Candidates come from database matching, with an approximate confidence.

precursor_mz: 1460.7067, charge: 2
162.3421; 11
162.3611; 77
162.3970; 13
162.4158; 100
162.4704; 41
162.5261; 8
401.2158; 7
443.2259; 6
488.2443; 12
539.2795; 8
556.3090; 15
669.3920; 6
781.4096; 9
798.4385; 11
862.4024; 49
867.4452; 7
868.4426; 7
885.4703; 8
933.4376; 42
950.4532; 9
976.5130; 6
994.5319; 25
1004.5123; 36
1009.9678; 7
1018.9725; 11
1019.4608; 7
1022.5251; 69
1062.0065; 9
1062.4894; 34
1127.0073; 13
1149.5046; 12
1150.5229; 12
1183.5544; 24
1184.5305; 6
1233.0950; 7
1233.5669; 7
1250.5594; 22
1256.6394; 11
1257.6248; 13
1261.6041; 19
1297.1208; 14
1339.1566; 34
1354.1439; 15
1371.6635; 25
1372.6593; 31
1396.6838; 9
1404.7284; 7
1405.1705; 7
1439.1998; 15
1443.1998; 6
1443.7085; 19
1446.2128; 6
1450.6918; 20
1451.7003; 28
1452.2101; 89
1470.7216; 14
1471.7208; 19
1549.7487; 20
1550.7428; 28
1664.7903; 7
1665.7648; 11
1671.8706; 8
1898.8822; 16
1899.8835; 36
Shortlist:
1) ITNAGVLESHPHDVSITSEAPNYSRPE (confident, 99%)
Modifications: none | From protein: Inosine-5'-monophosphate dehydrogenase (guaB, A0A3E4KQ92) | Taxon: Bacteroides intestinalis | Observed mass: 2919.399 Da
Assigned peaks: 401.2158: y3+, 488.2443: y4+, 539.2795: b6-NH3+, 556.3090: b6+, 669.3920: b7+, 781.4096: b8-NH3+, 798.4385: b8+, 862.4024: y7+, 867.4452: b9-H2O+, 868.4426: b9-NH3+, 885.4703: b9+, 933.4376: y8+, 994.5319: a10+, 1004.5123: b10-H2O+, 1009.9678: y18-NH3++, 1022.5251: b10+, 1062.0065: y19++, 1062.4894: y9+, 1149.5046: y10+, 1250.5594: y11+, 1256.6394: b12+, 1371.6635: b13+, 1372.6593: b13+ iso1, 1450.6918: y13+, 1451.7003: prec-H2O++, 1452.2101: prec-NH3++, 1470.7216: b14+, 1471.7208: b14+ iso1, 1549.7487: y14+, 1550.7428: y14+ iso1, 1664.7903: y15+, 1898.8822: y17+, 1899.8835: y17+ iso1

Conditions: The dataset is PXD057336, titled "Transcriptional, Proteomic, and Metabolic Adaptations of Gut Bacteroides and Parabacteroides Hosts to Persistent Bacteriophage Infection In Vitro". The peptides result from digestion with trypsin. Tandem mass spectra were obtained on Orbitrap Exploris 480 by means of HCD fragmentation.